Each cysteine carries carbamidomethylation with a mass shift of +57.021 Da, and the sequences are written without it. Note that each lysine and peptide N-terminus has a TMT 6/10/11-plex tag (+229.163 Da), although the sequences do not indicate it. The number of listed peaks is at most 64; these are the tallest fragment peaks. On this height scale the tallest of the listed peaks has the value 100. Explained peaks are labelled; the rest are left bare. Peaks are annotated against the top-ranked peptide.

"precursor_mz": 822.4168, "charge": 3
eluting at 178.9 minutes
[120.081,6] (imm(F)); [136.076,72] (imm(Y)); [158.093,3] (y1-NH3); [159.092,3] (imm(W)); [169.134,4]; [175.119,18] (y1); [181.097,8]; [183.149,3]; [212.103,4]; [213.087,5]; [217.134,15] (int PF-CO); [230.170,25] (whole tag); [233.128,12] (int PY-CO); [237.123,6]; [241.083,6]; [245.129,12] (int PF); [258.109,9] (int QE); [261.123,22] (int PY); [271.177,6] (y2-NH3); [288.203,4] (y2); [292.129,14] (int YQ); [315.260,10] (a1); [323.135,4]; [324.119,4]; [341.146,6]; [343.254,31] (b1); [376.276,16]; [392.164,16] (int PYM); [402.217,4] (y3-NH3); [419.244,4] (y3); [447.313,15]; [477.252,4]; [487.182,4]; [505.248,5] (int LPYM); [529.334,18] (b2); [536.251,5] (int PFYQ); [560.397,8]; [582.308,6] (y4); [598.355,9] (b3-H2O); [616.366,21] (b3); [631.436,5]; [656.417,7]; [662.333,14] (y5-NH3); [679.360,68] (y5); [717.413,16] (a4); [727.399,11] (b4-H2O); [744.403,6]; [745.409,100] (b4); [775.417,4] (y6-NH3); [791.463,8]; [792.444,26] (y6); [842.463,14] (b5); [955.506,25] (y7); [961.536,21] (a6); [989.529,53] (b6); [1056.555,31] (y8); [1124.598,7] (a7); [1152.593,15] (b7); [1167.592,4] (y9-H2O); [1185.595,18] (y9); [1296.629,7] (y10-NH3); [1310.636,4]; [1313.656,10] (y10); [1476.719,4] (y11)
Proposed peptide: IWSEPFYQETYLPYMIR (firm)
Modifications: only the fixed ones
Precursor error: -2.2 ppm
Intensity explained: 86%
Protein: DNA-dependent protein kinase catalytic subunit (PRKDC, P78527)
Order not fixed by the main ion series: none

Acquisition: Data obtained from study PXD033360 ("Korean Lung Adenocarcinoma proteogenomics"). Sample organism: Homo sapiens. Sample details: material: lung tissue; clinical group: never-smoker lung adenocarcinoma without EGFR or ALK alteration; extract: tryptic peptides, high-pH reversed-phase fraction, global proteome; fraction: 15. Proteolysis was carried out with trypsin. Note that the data were acquired on Q Exactive with HCD fragmentation.